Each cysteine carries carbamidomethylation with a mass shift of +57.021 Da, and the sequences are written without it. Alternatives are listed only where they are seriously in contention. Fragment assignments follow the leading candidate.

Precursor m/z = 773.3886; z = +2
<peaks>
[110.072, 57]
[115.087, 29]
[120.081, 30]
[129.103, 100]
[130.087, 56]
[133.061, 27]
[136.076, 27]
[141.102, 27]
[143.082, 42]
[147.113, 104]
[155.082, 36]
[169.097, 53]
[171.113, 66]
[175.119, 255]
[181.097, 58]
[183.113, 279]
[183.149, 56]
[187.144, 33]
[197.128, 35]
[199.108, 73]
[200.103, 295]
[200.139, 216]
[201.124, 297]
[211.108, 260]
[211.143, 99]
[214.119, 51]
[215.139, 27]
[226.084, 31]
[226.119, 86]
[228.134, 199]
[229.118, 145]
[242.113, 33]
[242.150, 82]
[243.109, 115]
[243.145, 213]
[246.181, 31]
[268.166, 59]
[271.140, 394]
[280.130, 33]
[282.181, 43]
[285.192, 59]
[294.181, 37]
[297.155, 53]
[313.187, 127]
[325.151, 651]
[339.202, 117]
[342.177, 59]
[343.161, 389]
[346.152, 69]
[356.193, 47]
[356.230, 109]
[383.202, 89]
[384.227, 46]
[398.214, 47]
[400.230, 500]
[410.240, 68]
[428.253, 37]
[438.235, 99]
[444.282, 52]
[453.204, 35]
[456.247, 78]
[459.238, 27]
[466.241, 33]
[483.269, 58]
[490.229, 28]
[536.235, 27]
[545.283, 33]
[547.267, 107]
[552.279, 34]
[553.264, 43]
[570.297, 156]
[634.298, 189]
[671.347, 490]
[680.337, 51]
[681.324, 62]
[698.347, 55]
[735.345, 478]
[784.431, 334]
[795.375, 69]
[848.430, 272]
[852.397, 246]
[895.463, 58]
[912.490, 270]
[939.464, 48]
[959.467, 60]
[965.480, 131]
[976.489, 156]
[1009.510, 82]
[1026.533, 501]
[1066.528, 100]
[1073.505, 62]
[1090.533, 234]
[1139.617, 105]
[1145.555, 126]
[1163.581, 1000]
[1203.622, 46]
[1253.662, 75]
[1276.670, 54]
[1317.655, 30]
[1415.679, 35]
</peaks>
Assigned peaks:
175.12 y1
400.23 y3
547.27 y4
634.30 y5
735.35 y6
848.43 y7
976.49 y8
1090.53 y9
1203.62 y10
1317.66 y11
229.12 b2
343.16 b3
456.25 b4
698.35 b6
383.20 y3-NH3
483.27 y4-CH4SO
570.30 y5-CH4SO
671.35 y6-CH4SO
784.43 y7-CH4SO
912.49 y8-CH4SO
959.47 y8-NH3
1026.53 y9-CH4SO
1073.51 y9-NH3
1139.62 y10-CH4SO
1253.66 y11-CH4SO
211.11 b2-H2O
325.15 b3-H2O
438.24 b4-H2O
552.28 b5-H2O
553.26 b5-NH3
680.34 b6-H2O
681.32 b6-NH3
201.12 a2
428.25 a4
342.18 internal-NLN
356.19 internal-LNQ
Plausible peptides:
1. EVNLNQITSM(ox)PQR: 99%
Mods: oxidation on M10
Elemental formula: C63H108N20O23S
Share of listed intensity explained: 53%
Residues whose order the peaks leave open: E1-V2, P11-Q12

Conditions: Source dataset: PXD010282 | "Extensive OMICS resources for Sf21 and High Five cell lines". Species listed for the study: Spodoptera frugiperda and Trichoplusia ni. Sample conditions: strain: Sf21; material: cells; extract: tryptic peptides, high pH reversed-phase prefractionated; method: MaxQuant Andromeda peak list, HCD FTMS. Enzyme: trypsin. Charge deconvolution was applied to those fragments whose charge was readable.